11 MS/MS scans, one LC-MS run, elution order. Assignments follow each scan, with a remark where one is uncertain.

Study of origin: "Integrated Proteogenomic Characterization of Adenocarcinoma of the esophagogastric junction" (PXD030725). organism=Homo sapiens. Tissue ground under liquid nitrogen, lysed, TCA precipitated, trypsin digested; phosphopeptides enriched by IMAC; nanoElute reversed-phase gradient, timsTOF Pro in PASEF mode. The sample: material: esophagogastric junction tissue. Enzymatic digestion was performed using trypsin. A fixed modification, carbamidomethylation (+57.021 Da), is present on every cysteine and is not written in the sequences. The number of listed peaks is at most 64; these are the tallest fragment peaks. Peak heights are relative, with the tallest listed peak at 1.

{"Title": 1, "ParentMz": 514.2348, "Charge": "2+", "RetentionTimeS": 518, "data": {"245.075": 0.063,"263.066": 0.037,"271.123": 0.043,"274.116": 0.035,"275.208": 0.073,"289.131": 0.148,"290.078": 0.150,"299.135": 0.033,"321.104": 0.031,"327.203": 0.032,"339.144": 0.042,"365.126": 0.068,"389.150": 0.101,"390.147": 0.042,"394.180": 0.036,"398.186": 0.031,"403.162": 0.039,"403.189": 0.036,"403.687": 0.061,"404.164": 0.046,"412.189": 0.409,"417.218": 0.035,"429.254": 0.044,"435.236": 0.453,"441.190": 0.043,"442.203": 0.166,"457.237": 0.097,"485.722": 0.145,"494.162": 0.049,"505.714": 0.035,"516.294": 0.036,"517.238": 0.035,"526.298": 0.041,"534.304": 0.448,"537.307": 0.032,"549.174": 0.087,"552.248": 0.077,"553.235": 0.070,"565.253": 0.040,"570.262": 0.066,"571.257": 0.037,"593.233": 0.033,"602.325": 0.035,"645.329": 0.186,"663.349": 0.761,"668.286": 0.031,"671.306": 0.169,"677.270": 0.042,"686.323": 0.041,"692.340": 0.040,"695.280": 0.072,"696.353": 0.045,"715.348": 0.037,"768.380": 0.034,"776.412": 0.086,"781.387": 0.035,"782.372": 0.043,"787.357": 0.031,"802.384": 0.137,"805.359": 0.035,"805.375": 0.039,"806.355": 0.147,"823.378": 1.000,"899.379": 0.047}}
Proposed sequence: GFCEVCKK (99%)
Marked peaks: 275.21 [y2] | 435.24 [y3] | 534.30 [y4] | 663.35 [y5] | 823.38 [y6] | 412.19 [y6(2+)] | 485.72 [y7(2+)] | 365.13 [b3] | 494.16 [b4] | 593.23 [b5] | 441.19 [b7(2+)] | 516.29 [y4-H2O] | 645.33 [y5-H2O] | 805.38 [y6-H2O] | 806.36 [y6-NH3] | 403.19 [y6-H2O(2+)] | 403.69 [y6-NH3(2+)] | 289.13 [int(CK)] | 290.08 [int(CE)] | 389.15 [int(CEV)] | 517.24 [int(EVCK)] | 549.17 [int(CEVC)]

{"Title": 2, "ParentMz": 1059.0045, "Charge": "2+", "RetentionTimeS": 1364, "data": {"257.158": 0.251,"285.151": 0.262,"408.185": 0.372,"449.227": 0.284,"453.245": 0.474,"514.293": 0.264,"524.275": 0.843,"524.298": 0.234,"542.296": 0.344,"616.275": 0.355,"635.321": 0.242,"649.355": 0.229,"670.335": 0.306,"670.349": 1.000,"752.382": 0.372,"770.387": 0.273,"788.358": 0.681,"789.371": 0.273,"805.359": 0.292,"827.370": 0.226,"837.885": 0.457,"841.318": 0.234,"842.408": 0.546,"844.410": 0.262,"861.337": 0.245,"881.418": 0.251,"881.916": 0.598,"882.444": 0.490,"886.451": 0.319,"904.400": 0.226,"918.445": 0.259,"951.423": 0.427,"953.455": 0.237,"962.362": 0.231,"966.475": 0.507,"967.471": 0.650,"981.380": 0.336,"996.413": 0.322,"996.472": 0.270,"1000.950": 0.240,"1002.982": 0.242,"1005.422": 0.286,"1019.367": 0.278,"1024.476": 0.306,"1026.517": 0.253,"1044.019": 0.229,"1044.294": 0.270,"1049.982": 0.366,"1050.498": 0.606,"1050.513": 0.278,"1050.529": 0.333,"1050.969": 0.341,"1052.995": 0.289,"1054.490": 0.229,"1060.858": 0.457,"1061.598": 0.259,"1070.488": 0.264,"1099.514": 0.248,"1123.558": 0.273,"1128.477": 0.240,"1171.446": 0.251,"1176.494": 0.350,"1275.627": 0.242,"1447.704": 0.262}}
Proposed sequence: NAVASVQN[Deamidated]GPGGGPSSSSIGSASK (45%)
Marked peaks: 449.23 [y5] | 649.36 [y7] | 1275.63 [y15] | 788.36 [y18(2+)] | 837.89 [y19(2+)] | 881.42 [y20(2+)] | 966.48 [y22(2+)] | 285.15 [b3] | 542.30 [b6] | 670.35 [b7] | 842.41 [b9] | 996.47 [b11] | 524.28 [b6-H2O] | 257.16 [a3] | 1050.50 [p-NH3(2+)]

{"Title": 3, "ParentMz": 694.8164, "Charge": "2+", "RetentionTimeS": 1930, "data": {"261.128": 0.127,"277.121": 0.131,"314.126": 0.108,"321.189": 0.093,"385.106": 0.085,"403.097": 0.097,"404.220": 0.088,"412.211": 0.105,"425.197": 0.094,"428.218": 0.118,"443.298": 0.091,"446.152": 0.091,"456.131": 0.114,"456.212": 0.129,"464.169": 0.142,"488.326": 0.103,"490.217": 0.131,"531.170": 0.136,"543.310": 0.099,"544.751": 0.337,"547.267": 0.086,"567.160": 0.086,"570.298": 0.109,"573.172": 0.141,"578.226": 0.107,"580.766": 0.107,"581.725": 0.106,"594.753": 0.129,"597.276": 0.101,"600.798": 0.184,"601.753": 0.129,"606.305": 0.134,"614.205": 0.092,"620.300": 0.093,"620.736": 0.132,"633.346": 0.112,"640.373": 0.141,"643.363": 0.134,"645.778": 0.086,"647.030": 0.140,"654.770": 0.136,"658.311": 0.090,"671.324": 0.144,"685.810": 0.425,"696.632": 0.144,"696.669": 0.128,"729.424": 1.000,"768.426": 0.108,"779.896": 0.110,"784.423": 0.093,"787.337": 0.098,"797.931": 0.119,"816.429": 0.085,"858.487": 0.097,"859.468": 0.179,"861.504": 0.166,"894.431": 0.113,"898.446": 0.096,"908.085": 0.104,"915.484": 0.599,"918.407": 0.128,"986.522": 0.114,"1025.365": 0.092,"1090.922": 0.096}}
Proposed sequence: GDDDAGEGPSSLIR (85%)
Marked peaks: 488.33 [y4] | 729.42 [y7] | 915.48 [y9] | 986.52 [y10] | 531.17 [b6] | 898.45 [y9-NH3] | 385.11 [b4-H2O] | 456.13 [b5-H2O] | 685.81 [p-H2O(2+)]

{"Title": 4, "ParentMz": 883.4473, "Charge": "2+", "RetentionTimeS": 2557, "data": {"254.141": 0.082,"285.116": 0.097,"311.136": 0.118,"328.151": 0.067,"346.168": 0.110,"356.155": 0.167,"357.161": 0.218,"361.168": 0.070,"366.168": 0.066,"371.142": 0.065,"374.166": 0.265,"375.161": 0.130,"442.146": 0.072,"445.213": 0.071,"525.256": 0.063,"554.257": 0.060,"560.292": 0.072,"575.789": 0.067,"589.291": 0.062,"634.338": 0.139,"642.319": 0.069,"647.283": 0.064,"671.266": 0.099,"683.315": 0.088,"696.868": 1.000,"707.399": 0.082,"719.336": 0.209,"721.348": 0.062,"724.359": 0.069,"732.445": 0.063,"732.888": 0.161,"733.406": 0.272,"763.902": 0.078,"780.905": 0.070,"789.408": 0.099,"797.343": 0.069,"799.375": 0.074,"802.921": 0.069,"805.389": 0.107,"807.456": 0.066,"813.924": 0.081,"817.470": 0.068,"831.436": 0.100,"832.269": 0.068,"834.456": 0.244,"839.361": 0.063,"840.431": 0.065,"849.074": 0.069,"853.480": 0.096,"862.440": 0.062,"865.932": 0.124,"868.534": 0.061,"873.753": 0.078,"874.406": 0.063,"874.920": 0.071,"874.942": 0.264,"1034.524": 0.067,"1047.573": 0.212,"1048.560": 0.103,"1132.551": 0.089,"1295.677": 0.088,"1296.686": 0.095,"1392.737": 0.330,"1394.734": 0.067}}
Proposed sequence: STGGAPTFNVTVTK[Acetyl]TDK (35%)
Marked peaks: 634.34 [y5] | 733.41 [y6] | 834.46 [y7] | 1047.57 [y9] | 1295.68 [y11] | 1392.74 [y12] | 696.87 [y12(2+)] | 789.41 [y15(2+)] | 374.17 [b5] | 719.34 [b8] | 1132.55 [b12] | 780.91 [y15-NH3(2+)] | 285.12 [b4-H2O] | 356.16 [b5-H2O] | 554.26 [b7-H2O] | 346.17 [a5] | 874.94 [p-NH3(2+)] | 1296.69 [y11 M+1]

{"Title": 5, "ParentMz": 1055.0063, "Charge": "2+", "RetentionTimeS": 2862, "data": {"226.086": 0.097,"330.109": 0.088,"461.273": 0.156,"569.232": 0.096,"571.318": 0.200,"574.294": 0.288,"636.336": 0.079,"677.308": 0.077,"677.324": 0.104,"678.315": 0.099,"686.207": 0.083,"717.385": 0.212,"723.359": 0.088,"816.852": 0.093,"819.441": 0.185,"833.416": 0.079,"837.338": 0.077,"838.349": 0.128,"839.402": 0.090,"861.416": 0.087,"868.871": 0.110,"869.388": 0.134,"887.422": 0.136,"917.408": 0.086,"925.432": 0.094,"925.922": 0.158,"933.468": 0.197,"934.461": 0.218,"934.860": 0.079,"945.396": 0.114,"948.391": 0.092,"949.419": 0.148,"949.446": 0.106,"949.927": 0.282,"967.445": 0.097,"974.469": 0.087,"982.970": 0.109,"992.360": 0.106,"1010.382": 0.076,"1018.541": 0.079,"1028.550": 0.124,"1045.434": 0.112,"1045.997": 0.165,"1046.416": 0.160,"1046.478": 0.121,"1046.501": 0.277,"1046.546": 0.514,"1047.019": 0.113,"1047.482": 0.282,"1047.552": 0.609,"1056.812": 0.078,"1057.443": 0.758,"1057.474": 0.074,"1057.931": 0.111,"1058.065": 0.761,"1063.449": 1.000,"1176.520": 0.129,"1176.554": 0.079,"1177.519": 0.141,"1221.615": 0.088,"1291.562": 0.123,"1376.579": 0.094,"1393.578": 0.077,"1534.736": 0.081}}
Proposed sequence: FLLSQQTDLPECEQSSAR (90%)
Marked peaks: 677.32 [y6] | 837.34 [y7] | 1063.45 [y9] | 1176.52 [y10] | 1291.56 [y11] | 461.27 [b4] | 717.39 [b6] | 933.47 [b8] | 1046.55 [b9] | 948.39 [y8-H2O] | 1045.43 [y9-H2O] | 1046.42 [y9-NH3] | 571.32 [b5-H2O] | 1028.55 [b9-H2O] | 1046.00 [p-H2O(2+)] | 1046.48 [p-NH3(2+)] | 1046.50 [p-H2O(2+) M+1] | 1047.55 [b9 M+1] | 1177.52 [y10 M+1]

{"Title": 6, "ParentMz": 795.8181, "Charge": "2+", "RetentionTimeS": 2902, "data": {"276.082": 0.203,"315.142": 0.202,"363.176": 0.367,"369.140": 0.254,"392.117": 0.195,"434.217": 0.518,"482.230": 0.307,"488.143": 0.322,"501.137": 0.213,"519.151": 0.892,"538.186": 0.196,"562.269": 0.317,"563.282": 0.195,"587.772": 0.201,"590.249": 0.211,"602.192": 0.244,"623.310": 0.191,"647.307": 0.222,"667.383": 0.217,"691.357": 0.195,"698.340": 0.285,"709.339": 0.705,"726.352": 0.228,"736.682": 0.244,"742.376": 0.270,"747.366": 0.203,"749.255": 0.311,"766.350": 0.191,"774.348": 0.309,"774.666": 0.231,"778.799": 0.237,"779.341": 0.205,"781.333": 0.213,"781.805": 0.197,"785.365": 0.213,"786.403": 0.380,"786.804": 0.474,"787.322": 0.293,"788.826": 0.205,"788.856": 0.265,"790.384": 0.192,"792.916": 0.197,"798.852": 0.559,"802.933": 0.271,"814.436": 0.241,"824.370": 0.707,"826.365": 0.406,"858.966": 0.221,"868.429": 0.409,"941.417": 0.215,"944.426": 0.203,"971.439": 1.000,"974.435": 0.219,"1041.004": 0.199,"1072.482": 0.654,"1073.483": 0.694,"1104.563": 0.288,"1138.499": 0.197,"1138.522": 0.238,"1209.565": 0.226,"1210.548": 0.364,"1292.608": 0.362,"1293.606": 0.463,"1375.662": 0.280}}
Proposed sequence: NCDETFDFQAMGR (99%)
Marked peaks: 363.18 [y3] | 434.22 [y4] | 562.27 [y5] | 709.34 [y6] | 824.37 [y7] | 971.44 [y8] | 1072.48 [y9] | 519.15 [b4] | 501.14 [b4-H2O] | 602.19 [b5-H2O] | 749.26 [b6-H2O] | 786.80 [p-H2O(2+)] | 1073.48 [y9 M+1]

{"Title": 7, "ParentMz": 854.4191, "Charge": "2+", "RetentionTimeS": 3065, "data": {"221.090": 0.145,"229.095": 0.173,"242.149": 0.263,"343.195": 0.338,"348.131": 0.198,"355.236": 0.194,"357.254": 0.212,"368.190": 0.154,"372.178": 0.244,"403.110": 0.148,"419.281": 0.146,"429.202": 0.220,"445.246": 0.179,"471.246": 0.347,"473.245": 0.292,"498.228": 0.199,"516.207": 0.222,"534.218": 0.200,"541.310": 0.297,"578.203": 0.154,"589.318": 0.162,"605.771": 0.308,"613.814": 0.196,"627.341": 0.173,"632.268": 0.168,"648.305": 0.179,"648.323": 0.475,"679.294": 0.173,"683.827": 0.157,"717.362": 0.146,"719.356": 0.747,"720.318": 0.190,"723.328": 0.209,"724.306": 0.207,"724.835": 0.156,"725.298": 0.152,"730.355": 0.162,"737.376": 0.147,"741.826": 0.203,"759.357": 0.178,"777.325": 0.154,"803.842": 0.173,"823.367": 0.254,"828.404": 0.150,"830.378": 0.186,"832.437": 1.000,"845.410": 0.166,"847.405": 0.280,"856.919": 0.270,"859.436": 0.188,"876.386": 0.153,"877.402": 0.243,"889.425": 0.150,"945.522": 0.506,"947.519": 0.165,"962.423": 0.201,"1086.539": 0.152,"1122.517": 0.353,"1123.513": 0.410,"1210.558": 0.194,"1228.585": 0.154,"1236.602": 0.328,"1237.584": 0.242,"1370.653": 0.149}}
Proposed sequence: VSGVECMIIAN[Deamidated]DATVK (40%)
Marked peaks: 648.32 [y6] | 719.36 [y7] | 832.44 [y8] | 945.52 [y9] | 1236.60 [y11] | 343.20 [b4] | 632.27 [b6] | 876.39 [b8] | 845.41 [p-H2O(2+)]

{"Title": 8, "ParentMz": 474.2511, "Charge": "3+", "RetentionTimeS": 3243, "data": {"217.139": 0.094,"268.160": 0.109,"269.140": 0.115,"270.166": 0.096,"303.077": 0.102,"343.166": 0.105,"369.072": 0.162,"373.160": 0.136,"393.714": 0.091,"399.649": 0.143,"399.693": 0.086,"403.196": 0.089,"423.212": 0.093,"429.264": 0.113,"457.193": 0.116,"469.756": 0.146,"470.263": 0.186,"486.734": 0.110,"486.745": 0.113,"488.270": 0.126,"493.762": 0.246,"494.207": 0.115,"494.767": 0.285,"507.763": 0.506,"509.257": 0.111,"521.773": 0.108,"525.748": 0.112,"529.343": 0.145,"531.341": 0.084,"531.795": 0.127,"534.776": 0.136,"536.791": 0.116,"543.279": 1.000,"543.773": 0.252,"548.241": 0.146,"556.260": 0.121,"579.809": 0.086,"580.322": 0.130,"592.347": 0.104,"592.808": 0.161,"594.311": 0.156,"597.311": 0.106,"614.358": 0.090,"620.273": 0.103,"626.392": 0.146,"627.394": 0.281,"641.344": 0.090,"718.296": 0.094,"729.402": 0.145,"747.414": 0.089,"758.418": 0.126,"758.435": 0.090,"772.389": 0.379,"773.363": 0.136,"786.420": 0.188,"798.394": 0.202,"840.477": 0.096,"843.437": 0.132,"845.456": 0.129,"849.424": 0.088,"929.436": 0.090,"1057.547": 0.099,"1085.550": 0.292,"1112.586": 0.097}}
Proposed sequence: LELVHHGPMAVAF (95%)
Marked peaks: 592.35 [b5] | 729.40 [b6] | 786.42 [b7] | 393.71 [b7(2+)] | 507.76 [b9(2+)] | 1085.55 [b10] | 543.28 [b10(2+)] | 592.81 [b11(2+)]

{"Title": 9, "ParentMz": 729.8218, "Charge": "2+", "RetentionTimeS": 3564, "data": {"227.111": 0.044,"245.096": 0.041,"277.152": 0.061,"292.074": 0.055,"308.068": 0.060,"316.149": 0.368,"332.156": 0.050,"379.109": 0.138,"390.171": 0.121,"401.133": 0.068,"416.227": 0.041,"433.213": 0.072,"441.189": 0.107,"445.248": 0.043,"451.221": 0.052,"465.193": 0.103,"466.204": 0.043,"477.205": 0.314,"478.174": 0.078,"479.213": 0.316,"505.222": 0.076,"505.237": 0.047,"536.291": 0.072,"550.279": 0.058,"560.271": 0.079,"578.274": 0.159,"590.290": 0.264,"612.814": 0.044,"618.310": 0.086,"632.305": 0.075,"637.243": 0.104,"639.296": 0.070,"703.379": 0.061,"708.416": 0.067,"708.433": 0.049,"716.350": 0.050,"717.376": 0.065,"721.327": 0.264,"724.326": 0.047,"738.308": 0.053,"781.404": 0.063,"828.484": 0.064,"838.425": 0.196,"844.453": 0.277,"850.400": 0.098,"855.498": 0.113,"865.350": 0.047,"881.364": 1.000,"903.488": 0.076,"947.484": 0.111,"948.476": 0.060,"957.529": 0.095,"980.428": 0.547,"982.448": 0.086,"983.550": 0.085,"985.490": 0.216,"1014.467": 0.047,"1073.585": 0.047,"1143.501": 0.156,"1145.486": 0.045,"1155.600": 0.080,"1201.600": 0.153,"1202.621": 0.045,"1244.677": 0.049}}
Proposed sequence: SDIYVCMISYAH (99%)
Marked peaks: 227.11 [y2] | 390.17 [y3] | 477.21 [y4] | 590.29 [y5] | 721.33 [y6] | 881.36 [y7] | 441.19 [y7(2+)] | 980.43 [y8] | 1143.50 [y9] | 316.15 [b3] | 479.21 [b4] | 578.27 [b5] | 738.31 [b6] | 982.45 [b8] | 560.27 [b5-H2O] | 277.15 [int(IY)] | 292.07 [int(CM)]

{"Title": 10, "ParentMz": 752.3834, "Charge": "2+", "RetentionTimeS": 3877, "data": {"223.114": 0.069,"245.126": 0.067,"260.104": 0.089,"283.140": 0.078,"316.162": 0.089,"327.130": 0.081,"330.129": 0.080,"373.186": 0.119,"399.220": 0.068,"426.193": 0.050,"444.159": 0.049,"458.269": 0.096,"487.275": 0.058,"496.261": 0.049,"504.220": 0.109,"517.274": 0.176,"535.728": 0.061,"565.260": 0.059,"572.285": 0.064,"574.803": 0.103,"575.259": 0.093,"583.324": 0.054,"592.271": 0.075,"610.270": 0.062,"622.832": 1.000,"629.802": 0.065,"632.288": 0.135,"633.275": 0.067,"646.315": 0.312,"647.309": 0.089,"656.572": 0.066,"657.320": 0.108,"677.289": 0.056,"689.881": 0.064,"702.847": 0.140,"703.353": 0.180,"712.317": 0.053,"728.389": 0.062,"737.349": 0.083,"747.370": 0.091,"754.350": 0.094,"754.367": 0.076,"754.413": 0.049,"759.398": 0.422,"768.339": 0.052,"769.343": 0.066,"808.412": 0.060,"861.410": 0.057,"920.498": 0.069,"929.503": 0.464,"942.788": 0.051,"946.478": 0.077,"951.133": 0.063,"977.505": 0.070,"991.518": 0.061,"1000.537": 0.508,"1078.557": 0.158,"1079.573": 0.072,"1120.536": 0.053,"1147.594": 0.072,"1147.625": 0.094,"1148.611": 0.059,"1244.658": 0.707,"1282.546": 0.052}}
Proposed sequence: VCPFAGILEN[Deamidated]GAVR (90%)
Marked peaks: 517.27 [y5] | 646.32 [y6] | 759.40 [y7] | 929.50 [y9] | 1000.54 [y10] | 1147.63 [y11] | 1244.66 [y12] | 622.83 [y12(2+)] | 702.85 [y13(2+)] | 260.10 [b2] | 504.22 [b4] | 575.26 [b5] | 632.29 [b6] | 245.13 [int(PF)] | 316.16 [int(PFA)] | 373.19 [int(PFAG)] | 703.35 [y13(2+) M+1]

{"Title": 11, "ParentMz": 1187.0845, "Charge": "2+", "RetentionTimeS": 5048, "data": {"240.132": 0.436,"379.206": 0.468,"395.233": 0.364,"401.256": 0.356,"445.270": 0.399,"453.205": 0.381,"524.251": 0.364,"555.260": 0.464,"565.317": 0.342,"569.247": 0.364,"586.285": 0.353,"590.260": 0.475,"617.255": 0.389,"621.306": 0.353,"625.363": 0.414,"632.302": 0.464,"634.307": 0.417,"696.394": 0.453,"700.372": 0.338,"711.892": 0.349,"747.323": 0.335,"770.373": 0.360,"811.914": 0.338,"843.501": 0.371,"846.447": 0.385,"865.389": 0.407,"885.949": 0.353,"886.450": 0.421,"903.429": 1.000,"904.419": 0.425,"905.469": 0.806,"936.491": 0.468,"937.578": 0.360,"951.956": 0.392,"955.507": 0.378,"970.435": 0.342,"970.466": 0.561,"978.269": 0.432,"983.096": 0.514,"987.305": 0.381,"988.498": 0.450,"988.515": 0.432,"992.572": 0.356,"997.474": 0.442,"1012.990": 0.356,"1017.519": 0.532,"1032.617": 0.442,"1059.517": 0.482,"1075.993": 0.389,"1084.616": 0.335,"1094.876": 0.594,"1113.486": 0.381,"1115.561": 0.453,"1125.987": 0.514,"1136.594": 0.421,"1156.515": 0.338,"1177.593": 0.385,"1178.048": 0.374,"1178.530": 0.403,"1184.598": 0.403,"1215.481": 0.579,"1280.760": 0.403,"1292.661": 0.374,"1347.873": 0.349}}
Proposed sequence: GSLLGCSIDISSVLDM[Oxidation]EAITFK at M+1 (40%)
Marked peaks: 395.23 [y3] | 970.47 [y8] | 903.43 [b9] | 240.13 [b3-H2O] | 770.37 [b8-H2O] | 1177.59 [p-H2O(2+)]